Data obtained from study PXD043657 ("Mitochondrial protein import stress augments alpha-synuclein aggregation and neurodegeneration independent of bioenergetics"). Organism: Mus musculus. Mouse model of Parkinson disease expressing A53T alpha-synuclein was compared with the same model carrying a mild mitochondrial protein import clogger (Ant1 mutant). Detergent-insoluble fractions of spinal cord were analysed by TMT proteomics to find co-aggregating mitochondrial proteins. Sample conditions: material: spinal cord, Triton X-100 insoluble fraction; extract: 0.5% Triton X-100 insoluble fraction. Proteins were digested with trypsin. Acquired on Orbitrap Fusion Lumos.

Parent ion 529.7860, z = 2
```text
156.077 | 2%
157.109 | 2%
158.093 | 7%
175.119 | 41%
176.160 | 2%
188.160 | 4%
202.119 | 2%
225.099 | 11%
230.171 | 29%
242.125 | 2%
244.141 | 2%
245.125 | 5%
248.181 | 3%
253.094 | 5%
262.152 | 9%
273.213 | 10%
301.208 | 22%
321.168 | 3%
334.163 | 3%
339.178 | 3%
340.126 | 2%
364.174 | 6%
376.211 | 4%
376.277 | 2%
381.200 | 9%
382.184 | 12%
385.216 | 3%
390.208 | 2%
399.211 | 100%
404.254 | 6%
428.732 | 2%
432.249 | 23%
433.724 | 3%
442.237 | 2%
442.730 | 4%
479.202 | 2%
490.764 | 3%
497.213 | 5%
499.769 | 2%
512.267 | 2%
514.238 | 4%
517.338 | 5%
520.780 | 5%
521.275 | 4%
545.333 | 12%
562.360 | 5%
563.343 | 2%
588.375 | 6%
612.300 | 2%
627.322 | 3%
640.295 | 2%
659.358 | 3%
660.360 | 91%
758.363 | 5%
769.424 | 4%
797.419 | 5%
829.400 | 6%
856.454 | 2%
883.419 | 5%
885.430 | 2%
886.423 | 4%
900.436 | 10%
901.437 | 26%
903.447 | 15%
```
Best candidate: (+229.16)-AMLDHSR
Estimated probability: 0.99
Alternatives: none
Modified residues: a TMT 6/10/11-plex tag on the N-terminus
Formula: C41[13C]4H76N13[15N]O13S
Bonds covered: 6 of 6
Source protein: Myelin protein P0 (Mpz, P27573)
Location: 221-227
Specificity: one end was not made by the enzyme
Matched peaks:
| m/z | ion |
|---|---|
| 399.211 | y3 |
| 660.360 | b4 |
| 175.119 | y1 |
| 230.171 | intact tag |
| 432.249 | b2 |
| 301.208 | b1 |
| 545.333 | b3 |
| 382.184 | y3-17 |
| 225.099 | int(HS) |
| 273.213 | a1 |
| 381.200 | y3-18 |
| 262.152 | y2 |
| 158.093 | y1-17 |
| 404.254 | a2 |
| 520.780 | precursor-18^2+ |
| 253.094 | int(DH) |
| 497.213 | y4-17 |
| 797.419 | b5 |
| 758.363 | y6 |
| 517.338 | a3 |
| 245.125 | y2-17 |
| 521.275 | precursor-17^2+ |
| 514.238 | y4 |
| 442.730 | b6^2+ |
| 769.424 | a5 |
| 627.322 | y5 |
| 433.724 | b6-18^2+ |
| 244.141 | y2-18 |
| 390.208 | b5-18^2+ |
| 157.109 | y1-18 |
| 340.126 | int(DHS) |